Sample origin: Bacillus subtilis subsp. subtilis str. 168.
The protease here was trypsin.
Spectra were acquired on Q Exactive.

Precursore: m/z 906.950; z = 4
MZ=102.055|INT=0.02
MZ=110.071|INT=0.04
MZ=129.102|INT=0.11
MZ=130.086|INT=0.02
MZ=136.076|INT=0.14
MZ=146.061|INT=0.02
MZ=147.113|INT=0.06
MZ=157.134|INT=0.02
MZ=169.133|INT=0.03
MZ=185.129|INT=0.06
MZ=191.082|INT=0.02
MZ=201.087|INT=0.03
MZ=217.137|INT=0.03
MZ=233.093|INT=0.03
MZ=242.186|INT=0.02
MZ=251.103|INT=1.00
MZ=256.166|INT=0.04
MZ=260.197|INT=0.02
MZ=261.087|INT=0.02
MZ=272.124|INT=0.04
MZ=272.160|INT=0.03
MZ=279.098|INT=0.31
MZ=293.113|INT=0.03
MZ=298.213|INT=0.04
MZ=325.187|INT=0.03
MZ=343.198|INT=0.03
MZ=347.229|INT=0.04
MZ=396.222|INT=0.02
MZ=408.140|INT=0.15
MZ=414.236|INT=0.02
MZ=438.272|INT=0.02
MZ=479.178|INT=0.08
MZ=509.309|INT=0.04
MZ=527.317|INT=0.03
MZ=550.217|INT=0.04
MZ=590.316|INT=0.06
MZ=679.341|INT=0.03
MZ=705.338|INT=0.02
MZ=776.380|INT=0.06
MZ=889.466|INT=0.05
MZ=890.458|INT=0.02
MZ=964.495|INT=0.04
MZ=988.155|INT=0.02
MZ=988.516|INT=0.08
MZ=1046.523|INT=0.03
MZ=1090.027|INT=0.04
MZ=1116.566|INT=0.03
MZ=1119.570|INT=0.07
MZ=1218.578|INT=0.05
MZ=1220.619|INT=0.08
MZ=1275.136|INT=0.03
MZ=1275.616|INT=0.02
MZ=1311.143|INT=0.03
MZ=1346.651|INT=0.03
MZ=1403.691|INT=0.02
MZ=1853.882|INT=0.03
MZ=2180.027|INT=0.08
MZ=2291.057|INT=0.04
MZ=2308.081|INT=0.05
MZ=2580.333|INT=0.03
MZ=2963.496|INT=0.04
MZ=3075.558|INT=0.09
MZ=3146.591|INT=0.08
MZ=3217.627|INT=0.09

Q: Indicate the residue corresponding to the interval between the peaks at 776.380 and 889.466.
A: The observed gap, 113.086, agrees with the residue mass of leucine or isoleucine (L/I), 113.084.

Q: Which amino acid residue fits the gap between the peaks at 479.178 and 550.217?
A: The gap amounts to 71.039; the matching residue is alanine (A) at residue mass 71.037.

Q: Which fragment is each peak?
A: 147.11 [y1 +K]; 260.20 [y2 +L]; 347.23 [y3 +S]; 590.32 [y5 +NE]; 705.34 [y6 +D]; 776.38 [y7 +A]; 889.47 [y8 +I]; 988.52 [y9 +V]; 1119.57 [y10 +M]; 1220.62 [y11 +T]; 679.34 [y12++ +H]; 1853.88 [y16]; 1090.03 [y19++ +PID]; 2308.08 [y20 +E]; 1218.58 [y21++ +K]; 1275.14 [y22++ +L]; 964.50 [y26+++]; 988.16 [y27+++ +A]; 3075.56 [y28 +L]; 3146.59 [y29 +A]; 3217.63 [y30 +A]; 279.10 [b2 +DY]; 408.14 [b3 +E]; 479.18 [b4 +A]; 550.22 [b5 +A]; 129.10 [y1-H2O]; 130.09 [y1-NH3]; 242.19 [y2-H2O]; 2291.06 [y20-NH3]; 261.09 [b2-H2O]; 251.10 [a2]; 157.13 [int. AL-CO]; 185.13 [int. AL]; 201.09 [int. EA]; 256.17 [int. AAL]; 272.12 [int. EAA]; 272.16 [int. LAS]; 293.11 [int. YE]; 343.20 [int. ALAS]; 102.06 [Imm-E]; 110.07 [Imm-H]; 136.08 [Imm-Y]

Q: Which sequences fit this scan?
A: {"DYEAALASLAALKEPIDAYFDHTMVIADNESLK": "99%"}

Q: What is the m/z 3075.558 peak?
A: m/z 3075.558 is y28: the last 28 residues (LASLAALKEPIDAYFDHTMVIADNESLK), charge 1+.

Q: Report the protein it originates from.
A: Glycine--tRNA ligase beta subunit (glyS, P54381), residues 621 to 653.